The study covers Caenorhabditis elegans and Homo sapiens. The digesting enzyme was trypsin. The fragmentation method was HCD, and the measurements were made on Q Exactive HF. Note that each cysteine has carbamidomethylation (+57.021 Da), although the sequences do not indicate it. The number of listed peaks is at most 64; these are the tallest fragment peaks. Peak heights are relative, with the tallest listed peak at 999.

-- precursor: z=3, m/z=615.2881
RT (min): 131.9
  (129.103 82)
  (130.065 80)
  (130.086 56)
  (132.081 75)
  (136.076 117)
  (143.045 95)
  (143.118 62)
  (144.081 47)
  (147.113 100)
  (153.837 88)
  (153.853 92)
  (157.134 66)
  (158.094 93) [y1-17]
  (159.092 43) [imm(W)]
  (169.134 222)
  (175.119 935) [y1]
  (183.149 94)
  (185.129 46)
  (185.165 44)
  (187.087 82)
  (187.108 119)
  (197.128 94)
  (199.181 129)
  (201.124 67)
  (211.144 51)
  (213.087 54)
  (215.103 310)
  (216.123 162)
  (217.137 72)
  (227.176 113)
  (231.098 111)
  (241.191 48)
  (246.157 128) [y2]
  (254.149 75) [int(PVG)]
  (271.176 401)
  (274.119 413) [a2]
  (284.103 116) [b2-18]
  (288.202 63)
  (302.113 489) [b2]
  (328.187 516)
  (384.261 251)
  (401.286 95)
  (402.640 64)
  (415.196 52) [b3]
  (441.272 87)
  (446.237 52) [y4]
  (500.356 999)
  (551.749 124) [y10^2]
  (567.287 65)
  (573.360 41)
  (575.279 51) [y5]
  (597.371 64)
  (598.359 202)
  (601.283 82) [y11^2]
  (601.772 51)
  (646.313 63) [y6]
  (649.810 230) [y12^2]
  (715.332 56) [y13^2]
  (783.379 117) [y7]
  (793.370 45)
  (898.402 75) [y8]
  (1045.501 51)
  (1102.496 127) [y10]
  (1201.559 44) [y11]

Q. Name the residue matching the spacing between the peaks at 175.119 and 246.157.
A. A gap of 71.038 fits alanine (A), residue mass 71.037.

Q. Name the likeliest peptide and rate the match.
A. DWIMPVGFDHAEAEAR
Conf.: 0.99

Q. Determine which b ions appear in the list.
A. b2 and b3.

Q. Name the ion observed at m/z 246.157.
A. The annotation at m/z 246.157 is y2, which stands for the last 2 residues (AR), charge 1+.

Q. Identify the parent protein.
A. Reticulocalbin-3 (calu-1, G5EBH7, Caenorhabditis elegans), residues 253 to 268.

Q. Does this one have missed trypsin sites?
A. Missed cleavages: none.